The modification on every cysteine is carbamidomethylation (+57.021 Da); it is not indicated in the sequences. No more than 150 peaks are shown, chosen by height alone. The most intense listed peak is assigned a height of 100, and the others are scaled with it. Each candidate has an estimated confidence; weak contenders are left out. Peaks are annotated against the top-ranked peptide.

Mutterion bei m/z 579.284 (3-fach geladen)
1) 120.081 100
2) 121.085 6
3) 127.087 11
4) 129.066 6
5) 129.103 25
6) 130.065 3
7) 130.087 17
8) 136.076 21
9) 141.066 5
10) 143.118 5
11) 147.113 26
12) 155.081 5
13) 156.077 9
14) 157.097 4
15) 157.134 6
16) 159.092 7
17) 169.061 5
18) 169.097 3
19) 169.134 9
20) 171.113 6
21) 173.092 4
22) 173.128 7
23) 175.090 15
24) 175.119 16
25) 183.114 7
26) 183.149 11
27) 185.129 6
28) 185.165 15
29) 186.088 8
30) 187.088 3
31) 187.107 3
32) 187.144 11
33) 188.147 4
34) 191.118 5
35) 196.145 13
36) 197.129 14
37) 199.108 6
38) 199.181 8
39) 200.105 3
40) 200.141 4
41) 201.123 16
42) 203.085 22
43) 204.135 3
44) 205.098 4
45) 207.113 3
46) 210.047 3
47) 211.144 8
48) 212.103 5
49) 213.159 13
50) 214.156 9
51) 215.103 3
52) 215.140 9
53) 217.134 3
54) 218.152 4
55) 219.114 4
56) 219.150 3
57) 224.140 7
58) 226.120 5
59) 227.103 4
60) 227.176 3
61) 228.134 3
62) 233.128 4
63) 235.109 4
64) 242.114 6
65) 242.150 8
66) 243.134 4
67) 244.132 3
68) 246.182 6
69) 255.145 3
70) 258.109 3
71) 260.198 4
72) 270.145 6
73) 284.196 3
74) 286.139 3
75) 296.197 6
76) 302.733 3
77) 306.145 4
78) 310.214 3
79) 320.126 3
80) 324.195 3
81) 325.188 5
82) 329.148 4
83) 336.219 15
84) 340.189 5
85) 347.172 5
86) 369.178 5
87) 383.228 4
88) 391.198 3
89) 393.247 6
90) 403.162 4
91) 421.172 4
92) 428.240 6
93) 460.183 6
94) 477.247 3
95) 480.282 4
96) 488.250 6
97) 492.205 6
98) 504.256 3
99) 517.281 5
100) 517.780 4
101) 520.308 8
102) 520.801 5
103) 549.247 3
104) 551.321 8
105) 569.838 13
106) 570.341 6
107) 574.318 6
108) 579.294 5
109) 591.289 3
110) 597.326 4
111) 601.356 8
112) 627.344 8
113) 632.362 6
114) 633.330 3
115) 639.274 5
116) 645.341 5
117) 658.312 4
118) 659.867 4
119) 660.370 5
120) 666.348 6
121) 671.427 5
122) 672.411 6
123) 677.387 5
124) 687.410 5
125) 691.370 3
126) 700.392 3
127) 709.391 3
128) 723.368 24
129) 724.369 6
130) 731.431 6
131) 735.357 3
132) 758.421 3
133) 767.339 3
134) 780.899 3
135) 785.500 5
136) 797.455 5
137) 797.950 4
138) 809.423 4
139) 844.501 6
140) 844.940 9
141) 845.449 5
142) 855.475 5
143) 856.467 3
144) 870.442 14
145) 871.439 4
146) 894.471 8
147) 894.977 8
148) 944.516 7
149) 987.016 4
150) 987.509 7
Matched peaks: 147.11: y1 +K | 246.18: y2 +V | 393.25: y3 +F | 197.13: y3 2+ | 480.28: y4 +S | 551.32: y5 +A | 666.35: y6 +D | 723.37: y7 +G | 870.44: y8 +F | 219.11: b2 +FA | 347.17: b3 +Q | 639.27: b5 +EY | 767.34: b7 +AG | 129.10: y1-H2O | 130.09: y1-NH3 | 191.12: a2 | 228.13: internal AGV | 306.15: internal ASF | 320.13: internal FGD | 329.15: internal AQE | 391.20: internal YAGV | 403.16: internal QEY-H2O | 421.17: internal QEY | 120.08: F immonium | 136.08: Y immonium | 121.09: F immonium M+1 | 724.37: y7 M+1 | 871.44: y8 M+1
What it could be:
  FAQEYAGVFGDASFVK | 99%
Elemental formula: C82H114N18O24 | Theoretical neutral mass: 1734.8253 Da | Explained intensity: 32% | Backbone bonds with an ion: 12 of 15 | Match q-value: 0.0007 | From protein: SAM50-like protein gop-3 (gop-3, P46576) | Protein positions: 258-273

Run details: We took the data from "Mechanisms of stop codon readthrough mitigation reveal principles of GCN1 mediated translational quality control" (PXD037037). The study covers Caenorhabditis elegans and Homo sapiens. Digested with trypsin. The peptide ions were fragmented by HCD; the mass spectrometer was Q Exactive HF.